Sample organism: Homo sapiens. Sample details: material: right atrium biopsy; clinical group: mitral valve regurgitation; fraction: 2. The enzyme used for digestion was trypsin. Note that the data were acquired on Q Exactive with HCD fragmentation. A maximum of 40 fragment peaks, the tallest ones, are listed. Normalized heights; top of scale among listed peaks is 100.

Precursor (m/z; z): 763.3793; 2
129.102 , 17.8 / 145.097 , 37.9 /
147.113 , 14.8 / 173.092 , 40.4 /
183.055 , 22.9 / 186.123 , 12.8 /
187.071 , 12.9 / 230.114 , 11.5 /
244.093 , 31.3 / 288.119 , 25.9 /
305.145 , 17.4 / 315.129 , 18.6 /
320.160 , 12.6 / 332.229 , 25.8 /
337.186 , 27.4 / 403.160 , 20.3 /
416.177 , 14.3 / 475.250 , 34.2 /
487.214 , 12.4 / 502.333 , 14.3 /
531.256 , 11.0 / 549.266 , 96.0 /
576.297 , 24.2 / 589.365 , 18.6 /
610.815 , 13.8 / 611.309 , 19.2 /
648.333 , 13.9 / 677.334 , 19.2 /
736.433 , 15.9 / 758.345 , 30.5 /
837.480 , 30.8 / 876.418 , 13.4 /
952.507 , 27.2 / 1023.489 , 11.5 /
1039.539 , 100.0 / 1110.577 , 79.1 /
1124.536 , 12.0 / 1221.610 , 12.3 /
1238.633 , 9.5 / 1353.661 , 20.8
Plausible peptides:
* TAN[Deamidated]QASDTFSGIGKK | 99%
Formula: C64H104N18O25 | Calculated mass: 1524.7420 Da | Mass error: +1.3 ppm | Source protein: Adipogenesis regulatory factor (ADIRF, Q15847) | Position in protein: 57-71 | Neutral mass: 1524.744 Da | Residues the ladder does not order: T1-A2, G11-I12, G13-K14
Marked peaks:
- 147.11: y1
- 332.23: y3
- 502.33: y5
- 589.37: y6
- 736.43: y7
- 837.48: y8
- 952.51: y9
- 1039.54: y10
- 1110.58: y11
- 1238.63: y12
- 1353.66: y13
- 677.33: y13^2
- 173.09: b2
- 288.12: b3
- 416.18: b4
- 487.21: b5
- 129.10: y1-H2O
- 1221.61: y12-NH3
- 610.82: y12-H2O^2
- 611.31: y12-NH3^2
- 145.10: a2
- 186.12: int(GK)
- 187.07: int(AN[Deamidated])
- 244.09: int(N[Deamidated]Q)
- 315.13: int(AN[Deamidated]Q)